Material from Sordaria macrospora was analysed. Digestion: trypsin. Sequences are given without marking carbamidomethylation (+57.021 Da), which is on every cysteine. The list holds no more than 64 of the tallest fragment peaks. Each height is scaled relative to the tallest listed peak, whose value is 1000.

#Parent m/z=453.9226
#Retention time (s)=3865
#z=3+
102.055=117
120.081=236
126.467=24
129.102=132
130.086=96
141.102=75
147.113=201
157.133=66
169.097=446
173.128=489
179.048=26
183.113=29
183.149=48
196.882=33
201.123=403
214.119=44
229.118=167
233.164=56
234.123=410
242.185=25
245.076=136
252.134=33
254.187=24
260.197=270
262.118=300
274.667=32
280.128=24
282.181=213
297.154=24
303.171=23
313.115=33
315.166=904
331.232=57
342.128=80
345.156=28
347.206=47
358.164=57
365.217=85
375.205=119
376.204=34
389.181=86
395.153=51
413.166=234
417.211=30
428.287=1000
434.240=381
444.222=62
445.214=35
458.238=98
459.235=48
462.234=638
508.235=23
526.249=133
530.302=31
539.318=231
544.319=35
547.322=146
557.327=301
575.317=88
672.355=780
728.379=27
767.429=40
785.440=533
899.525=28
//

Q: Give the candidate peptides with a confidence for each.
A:
1. TVNFILDEPAIK (prob. 0.99)

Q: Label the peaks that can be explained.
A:
m/z 147.113: y1
m/z 260.197: y2
m/z 331.232: y3
m/z 428.287: y4
m/z 557.327: y5
m/z 672.355: y6
m/z 785.440: y7
m/z 201.123: b2
m/z 315.166: b3
m/z 462.234: b4
m/z 575.317: b5
m/z 129.102: y1-H2O
m/z 130.086: y1-NH3
m/z 242.185: y2-H2O
m/z 539.318: y5-H2O
m/z 767.429: y7-H2O
m/z 183.113: b2-H2O
m/z 297.154: b3-H2O
m/z 444.222: b4-H2O
m/z 173.128: a2
m/z 434.240: a4
m/z 547.322: a5
m/z 141.102: int. PA-CO
m/z 169.097: int. PA
m/z 214.119: int. VN
m/z 229.118: int. LD
m/z 234.123: int. NF-CO
m/z 245.076: int. DE
m/z 262.118: int. NF
m/z 282.181: int. PAI
m/z 342.128: int. DEP
m/z 413.166: int. DEPA
m/z 102.055: imm(E)
m/z 120.081: imm(F)

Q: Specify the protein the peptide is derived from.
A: methylmalonate-semialdehyde dehydrogenase (CoA acylating) (SMACR_04851, A0A8S8ZY10), residues 294 to 305.

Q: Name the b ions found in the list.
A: b2, b3, b4 and b5.

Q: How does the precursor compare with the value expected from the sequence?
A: m/z calculated: 453.9221. Resulting error: +1.0 ppm.

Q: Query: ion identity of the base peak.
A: Ion y4 is the peak at m/z 428.287: the last 4 residues (PAIK), charge 1+.